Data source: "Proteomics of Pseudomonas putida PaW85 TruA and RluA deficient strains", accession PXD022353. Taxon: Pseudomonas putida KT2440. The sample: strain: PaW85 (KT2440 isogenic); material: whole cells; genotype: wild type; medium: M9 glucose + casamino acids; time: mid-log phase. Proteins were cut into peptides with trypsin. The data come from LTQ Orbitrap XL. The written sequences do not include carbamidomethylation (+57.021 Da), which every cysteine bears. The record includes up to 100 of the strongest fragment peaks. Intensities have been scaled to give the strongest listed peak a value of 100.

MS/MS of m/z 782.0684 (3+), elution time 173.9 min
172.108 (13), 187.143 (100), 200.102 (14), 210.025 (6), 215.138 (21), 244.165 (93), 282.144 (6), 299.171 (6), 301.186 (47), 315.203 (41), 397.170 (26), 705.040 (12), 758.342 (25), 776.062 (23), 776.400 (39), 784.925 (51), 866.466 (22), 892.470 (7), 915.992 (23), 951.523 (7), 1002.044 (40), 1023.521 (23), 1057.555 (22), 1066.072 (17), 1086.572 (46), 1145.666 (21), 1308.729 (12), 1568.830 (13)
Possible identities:
- QAVDFTNPYYSNKLQFIAPK, probability 90%
Calculated mass: 2343.1899 Da | Error: -2.8 ppm | Intensity explained: 53% | Bond coverage: 8 of 19 | Source protein: L-arginine ABC transporter-periplasmic binding subunit (artJ, Q88R52) | Protein positions: 100-119 | Neutral mass: 2343.183 Da | Stretches of unproven order: Q1-A2, D4-F5, T6-N7, P8-Y9, S11-I17, P19-K20
Fragment assignments: 244.165: y2, 784.925: y13^2, 315.203: y3, 776.400: parent-NH3^3, 397.170: b4-NH3, 758.342: b7-H2O, 1023.521: y17^2, 776.062: parent-H2O^3, 1145.666: y10, 200.102: b2, 172.108: a2, 1568.830: y13, 1308.729: y11, 892.470: y15^2, 282.144: b3-NH3, 299.171: b3